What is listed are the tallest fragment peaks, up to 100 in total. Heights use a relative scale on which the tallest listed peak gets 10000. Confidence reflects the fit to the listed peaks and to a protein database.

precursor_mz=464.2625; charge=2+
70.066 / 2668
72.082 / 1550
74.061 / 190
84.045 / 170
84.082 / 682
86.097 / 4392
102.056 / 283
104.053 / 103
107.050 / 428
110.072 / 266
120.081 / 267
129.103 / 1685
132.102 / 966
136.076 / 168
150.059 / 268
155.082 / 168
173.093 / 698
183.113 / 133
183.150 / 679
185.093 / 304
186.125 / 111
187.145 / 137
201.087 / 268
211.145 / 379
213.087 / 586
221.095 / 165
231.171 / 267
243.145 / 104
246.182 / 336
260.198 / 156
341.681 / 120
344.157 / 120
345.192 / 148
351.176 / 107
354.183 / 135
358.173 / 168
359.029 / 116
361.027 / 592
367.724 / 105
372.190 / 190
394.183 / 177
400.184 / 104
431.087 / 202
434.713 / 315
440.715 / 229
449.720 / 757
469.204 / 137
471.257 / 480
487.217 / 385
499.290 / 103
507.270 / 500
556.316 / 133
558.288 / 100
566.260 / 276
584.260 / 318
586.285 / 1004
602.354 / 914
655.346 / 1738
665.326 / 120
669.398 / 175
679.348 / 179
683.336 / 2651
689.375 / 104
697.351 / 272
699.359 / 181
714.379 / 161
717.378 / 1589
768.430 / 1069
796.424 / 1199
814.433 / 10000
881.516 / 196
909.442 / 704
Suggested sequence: LPDGGKEVL
How sure: weak
Runners-up: LPDEKNVL (weak)
More than one sequence is compatible with the scan.
Explained peaks (top candidate): immonium P (70.066); immonium V (72.082); immonium E-H2O (84.045); immonium K-NH3 (84.082); immonium L/I (86.097); immonium E (102.056); y1+ (132.102); a2+ (183.150); int PD-CO (185.093); int GK (186.125); b2+ (211.145); int PD (213.087); y2+ (231.171); int GGK (243.145); int DGGK (358.173); int GGKE (372.190); y6+ (602.354); b7-H2O+ (679.348); b7+ (697.351); y7+ (717.378); a8+ (768.430); b8+ (796.424); y8+ (814.433)

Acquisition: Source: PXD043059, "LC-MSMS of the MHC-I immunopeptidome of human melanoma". The sample originates from Homo sapiens. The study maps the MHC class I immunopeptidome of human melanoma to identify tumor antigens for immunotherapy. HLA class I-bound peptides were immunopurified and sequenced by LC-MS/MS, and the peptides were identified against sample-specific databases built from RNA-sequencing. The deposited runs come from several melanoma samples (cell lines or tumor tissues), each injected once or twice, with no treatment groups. Recorded for this sample: extract: MHC class I immunoprecipitated peptides. Protease digestion: not performed. The instrument used was orbitrap.